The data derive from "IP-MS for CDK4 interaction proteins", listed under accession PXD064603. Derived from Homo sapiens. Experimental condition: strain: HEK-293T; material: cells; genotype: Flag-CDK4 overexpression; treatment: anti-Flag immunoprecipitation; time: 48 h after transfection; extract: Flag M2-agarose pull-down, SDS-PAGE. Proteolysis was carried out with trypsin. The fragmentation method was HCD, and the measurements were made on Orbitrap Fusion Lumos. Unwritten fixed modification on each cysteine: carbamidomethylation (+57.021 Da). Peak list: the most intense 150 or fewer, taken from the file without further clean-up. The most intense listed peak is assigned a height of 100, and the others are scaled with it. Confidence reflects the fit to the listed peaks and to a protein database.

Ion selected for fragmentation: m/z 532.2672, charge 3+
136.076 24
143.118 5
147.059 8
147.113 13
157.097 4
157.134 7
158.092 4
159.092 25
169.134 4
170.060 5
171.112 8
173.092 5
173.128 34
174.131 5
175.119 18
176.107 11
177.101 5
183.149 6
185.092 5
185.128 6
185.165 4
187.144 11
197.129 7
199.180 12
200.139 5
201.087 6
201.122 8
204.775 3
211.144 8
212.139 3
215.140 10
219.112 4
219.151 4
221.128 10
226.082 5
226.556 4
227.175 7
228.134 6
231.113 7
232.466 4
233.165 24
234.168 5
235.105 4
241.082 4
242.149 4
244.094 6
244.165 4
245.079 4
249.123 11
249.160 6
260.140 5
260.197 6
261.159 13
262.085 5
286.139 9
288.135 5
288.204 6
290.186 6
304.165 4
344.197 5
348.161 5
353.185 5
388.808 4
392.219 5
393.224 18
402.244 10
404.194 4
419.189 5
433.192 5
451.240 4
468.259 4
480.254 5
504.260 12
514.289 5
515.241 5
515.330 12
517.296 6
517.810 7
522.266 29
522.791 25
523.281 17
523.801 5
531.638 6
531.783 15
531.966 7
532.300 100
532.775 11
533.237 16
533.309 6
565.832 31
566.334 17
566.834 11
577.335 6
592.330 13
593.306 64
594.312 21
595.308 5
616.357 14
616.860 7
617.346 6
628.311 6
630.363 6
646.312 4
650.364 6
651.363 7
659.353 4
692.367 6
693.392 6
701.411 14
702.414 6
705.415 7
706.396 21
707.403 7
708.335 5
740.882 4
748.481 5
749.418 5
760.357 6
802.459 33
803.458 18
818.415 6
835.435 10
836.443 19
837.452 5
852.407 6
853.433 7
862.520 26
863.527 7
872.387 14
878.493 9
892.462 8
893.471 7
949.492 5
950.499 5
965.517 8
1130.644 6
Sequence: QFQELNELAEFAR, 99%
Modifications: none | Molecular formula: C71H107N19O23 | Monoisotopic mass: 1593.7787 Da | Error: +0.7 ppm | Bond coverage: 8 of 12 | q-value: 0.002 | From protein: Calcium release-activated calcium channel protein 1 (ORAI1, Q96D31) | Residues: 269-281 | Taxon: Homo sapiens | Precursor neutral mass: 1593.780 Da | Residues the ladder does not order: Q1-Q3, E4-L5, F11-A12
Peak assignments: y1-NH3 (158.092); y1 (175.119); y3 (393.224); b3 (404.194); y4-H2O (504.260); y4 (522.266); y5 (593.306); y5 13C (594.312); b5-H2O (628.311); b5 (646.312); y6 (706.396); y6 13C (707.403); b6 (760.357); y7-NH3 (818.415); y7 (835.435); b7-NH3 (872.387); y8 (949.492); y8 13C (950.499)